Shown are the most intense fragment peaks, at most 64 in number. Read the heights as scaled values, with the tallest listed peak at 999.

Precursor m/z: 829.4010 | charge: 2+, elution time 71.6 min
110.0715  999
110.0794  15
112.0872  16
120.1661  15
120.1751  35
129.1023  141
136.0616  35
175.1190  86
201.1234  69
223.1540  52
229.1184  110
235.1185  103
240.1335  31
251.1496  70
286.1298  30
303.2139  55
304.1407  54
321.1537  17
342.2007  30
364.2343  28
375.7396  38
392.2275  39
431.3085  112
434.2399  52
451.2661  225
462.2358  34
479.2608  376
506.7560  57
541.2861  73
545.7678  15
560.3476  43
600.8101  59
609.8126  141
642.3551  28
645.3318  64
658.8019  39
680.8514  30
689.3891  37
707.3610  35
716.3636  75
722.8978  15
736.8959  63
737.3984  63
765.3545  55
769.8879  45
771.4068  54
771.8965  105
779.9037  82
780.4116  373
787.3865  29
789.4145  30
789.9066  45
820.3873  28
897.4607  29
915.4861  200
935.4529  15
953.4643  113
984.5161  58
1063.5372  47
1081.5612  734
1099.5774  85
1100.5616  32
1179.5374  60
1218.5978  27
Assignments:
- 303.2139: y2+
- 431.3085: y3+
- 560.3476: y4+
- 689.3891: y5+
- 915.4861: y7+
- 1179.5374: y9+
- 658.8019: y10++
- 771.8965: y12++
- 229.1184: b2+
- 342.2007: b3+
- 479.2608: b4+
- 129.1023: y1-H2O+
- 984.5161: y8-H3PO4+
- 1081.5612: y9-H3PO4+
- 541.2861: y9-H3PO4++
- 609.8126: y10-H3PO4++
- 722.8978: y12-H3PO4++
- 645.3318: b6-H3PO4+
- 707.3610: b12-H3PO4++
- 201.1234: a2+
- 451.2661: a4+
- 780.4116: p-H3PO4++
- 820.3873: p-H2O++
- 223.1540: int(LH-CO)
- 235.1185: int(HP)
- 251.1496: int(LH)
- 364.2343: int(LLH)
- 110.0715: imm H
- 112.0872: imm R-NH3
Best match: DLLHPS(+79.97)PEEEKRK (confidence 0.99)
Mods: phosphorylation on S6
Chemical formula: C68H113N20O26P
Precursor error: +0.1 ppm
Bonds covered: 9 of 12
From protein: Small ribosomal subunit protein eS27 (RPS27, P42677)
Residues: 6-18
Species: Homo sapiens

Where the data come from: The sample material stems from Homo sapiens. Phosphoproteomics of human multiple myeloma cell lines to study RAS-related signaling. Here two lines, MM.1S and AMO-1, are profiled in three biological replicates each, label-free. Experimental condition: health: multiple myeloma; strain: AMO-1; extract: phosphopeptide enrichment (Fe3+-IMAC). The digesting enzyme was trypsin. These are HCD spectra acquired on Q Exactive Plus.